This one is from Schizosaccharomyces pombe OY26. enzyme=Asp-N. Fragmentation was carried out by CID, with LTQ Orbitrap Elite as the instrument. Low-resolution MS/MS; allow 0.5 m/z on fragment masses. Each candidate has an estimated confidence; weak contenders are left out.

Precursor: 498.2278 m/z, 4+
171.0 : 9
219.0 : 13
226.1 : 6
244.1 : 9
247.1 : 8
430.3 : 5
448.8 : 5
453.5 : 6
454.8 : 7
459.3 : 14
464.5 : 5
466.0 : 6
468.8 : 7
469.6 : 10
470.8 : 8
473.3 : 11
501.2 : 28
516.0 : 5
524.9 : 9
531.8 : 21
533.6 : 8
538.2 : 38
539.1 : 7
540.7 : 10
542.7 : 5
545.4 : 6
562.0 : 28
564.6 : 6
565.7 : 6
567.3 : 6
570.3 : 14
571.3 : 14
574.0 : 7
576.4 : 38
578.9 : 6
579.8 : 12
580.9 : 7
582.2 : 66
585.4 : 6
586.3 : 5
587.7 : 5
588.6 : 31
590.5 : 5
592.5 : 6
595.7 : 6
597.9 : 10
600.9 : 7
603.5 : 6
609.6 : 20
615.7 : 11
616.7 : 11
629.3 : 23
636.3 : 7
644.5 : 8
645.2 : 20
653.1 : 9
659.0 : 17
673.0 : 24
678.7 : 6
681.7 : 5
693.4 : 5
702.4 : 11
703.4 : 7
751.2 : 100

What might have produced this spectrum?
DMNEPSVFRGPETSMHR
Estimated confidence: 99%

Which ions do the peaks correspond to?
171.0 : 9 [none]
219.0 : 13 [a2]
226.1 : 6 [none]
244.1 : 9 [none]
247.1 : 8 [b2]
430.3 : 5 [none]
448.8 : 5 [none]
453.5 : 6 [none]
454.8 : 7 [none]
459.3 : 14 [none]
464.5 : 5 [none]
466.0 : 6 [none]
468.8 : 7 [none]
469.6 : 10 [none]
470.8 : 8 [none]
473.3 : 11 [none]
501.2 : 28 [y13+++]
516.0 : 5 [none]
524.9 : 9 [none]
531.8 : 21 [none]
533.6 : 8 [none]
538.2 : 38 [none]
539.1 : 7 [none]
540.7 : 10 [none]
542.7 : 5 [none]
545.4 : 6 [none]
562.0 : 28 [none]
564.6 : 6 [none]
565.7 : 6 [none]
567.3 : 6 [b10++]
570.3 : 14 [none]
571.3 : 14 [none]
574.0 : 7 [none]
576.4 : 38 [none]
578.9 : 6 [none]
579.8 : 12 [none]
580.9 : 7 [none]
582.2 : 66 [y15+++]
585.4 : 6 [none]
586.3 : 5 [none]
587.7 : 5 [none]
588.6 : 31 [none]
590.5 : 5 [none]
592.5 : 6 [none]
595.7 : 6 [none]
597.9 : 10 [none]
600.9 : 7 [none]
603.5 : 6 [none]
609.6 : 20 [y10++]
615.7 : 11 [b11++]
616.7 : 11 [none]
629.3 : 23 [none]
636.3 : 7 [none]
644.5 : 8 [none]
645.2 : 20 [none]
653.1 : 9 [none]
659.0 : 17 [y11++]
673.0 : 24 [none]
678.7 : 6 [none]
681.7 : 5 [none]
693.4 : 5 [none]
702.4 : 11 [y12++]
703.4 : 7 [none]
751.2 : 100 [y13++]

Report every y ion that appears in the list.
y10, y11, y12, y13 and y15.

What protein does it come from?
Glucosidase 2 subunit alpha (gls2, Q9US55), residues 524 to 540.

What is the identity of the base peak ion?
At m/z 751.2: y13++, corresponding to the last 13 residues (PSVFRGPETSMHR), charge 2+.